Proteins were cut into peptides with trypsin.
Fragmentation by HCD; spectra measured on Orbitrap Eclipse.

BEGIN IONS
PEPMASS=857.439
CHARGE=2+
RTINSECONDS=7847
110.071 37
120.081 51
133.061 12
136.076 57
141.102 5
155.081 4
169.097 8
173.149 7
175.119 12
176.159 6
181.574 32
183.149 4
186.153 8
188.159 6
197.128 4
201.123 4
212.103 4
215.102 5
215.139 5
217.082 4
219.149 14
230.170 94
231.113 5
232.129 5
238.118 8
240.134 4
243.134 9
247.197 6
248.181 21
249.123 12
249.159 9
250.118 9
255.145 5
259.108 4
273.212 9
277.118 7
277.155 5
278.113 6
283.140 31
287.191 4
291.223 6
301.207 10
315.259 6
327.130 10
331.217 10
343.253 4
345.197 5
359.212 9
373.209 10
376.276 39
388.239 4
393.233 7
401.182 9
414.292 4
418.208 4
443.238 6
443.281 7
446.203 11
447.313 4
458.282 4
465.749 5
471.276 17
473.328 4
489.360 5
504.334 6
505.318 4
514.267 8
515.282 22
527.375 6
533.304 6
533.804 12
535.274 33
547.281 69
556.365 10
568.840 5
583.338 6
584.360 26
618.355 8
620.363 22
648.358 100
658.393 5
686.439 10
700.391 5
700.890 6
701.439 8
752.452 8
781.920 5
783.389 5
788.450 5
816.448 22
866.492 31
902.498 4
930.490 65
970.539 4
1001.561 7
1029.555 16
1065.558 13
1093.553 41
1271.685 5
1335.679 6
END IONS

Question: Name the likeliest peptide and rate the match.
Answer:
- [+229.1629]-TGM[+15.9949]LPANYIEFVN - 99%

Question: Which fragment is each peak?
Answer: 648.358 b4, 230.170 whole tag, 930.490 b7, 136.076 imm. Y, 120.081 imm. F, 1093.553 b8, 535.274 b3, 283.140 internal PAN, 866.492 b7-64, 584.360 b4-64, 620.363 a4, 816.448 b6, 471.276 b3-64, 1029.555 b8-64, 1065.558 a8, 133.061 y1, 446.203 internal PANY, 331.217 b1, 752.452 b6-64, 1335.679 b10, 1271.685 b10-64, 788.450 a6, 232.129 y2, 215.102 y2-17, 388.239 b2, 902.498 a7

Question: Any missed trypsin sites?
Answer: None were missed.

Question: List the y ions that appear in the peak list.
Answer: y1 and y2.

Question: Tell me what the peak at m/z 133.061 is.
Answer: m/z 133.061 corresponds to y1, i.e. the last residue (N), charge 1+.